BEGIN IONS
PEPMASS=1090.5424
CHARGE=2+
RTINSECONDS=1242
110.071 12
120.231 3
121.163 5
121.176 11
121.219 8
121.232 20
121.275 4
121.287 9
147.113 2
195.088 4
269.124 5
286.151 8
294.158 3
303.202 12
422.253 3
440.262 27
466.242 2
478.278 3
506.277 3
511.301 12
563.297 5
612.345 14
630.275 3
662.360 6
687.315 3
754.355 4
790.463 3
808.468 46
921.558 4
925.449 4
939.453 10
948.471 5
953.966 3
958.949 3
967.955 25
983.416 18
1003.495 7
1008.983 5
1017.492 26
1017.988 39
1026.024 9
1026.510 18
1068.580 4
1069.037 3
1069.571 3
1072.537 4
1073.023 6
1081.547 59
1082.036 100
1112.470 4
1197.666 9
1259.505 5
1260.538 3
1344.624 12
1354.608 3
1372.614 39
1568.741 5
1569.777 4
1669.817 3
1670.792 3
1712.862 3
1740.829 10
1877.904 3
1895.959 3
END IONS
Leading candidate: ERPGANENDEFIPVTAHGVK (confidence 0.50); else ERPGANENDEFLPVTAHGVK (confidence 0.50)
I/L variants: identical fragment masses.
Assignments (best match): 147.113 (y1), 303.202 (y3), 440.262 (y4), 511.301 (y5), 612.345 (y6), 808.468 (y8), 921.558 (y9), 1197.666 (y11), 1669.817 (y15), 1026.024 (y19^2), 286.151 (b2), 754.355 (b7), 983.416 (b9), 1112.470 (b10), 630.275 (b11^2), 1372.614 (b12), 1568.741 (b14), 1740.829 (b16), 1877.904 (b17), 939.453 (b17^2), 967.955 (b18^2), 1017.492 (b19^2), 422.253 (y4-H2O), 790.463 (y8-H2O), 269.124 (b2-NH3), 1354.608 (b12-H2O), 958.949 (b18-H2O^2), 1008.983 (b19-NH3^2), 1344.624 (a12), 1081.547 (parent-H2O^2), 1082.036 (parent-NH3^2), 195.088 (internal HG), 294.158 (internal HGV), 506.277 (internal PVTAH), 563.297 (internal PVTAHG), 110.071 (imm(H)), 1017.988 (b19^2 iso1)

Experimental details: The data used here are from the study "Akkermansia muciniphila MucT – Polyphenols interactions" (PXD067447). The sample comes from Akkermansia muciniphila ATCC BAA-835. Sample details: strain: MucT (ATCC BAA-835); material: cells; medium: basal medium; treatment: vehicle control; time: 21 h. Proteins were cut into peptides with trypsin. Mass spectrometer Orbitrap Exploris 480, fragmentation HCD.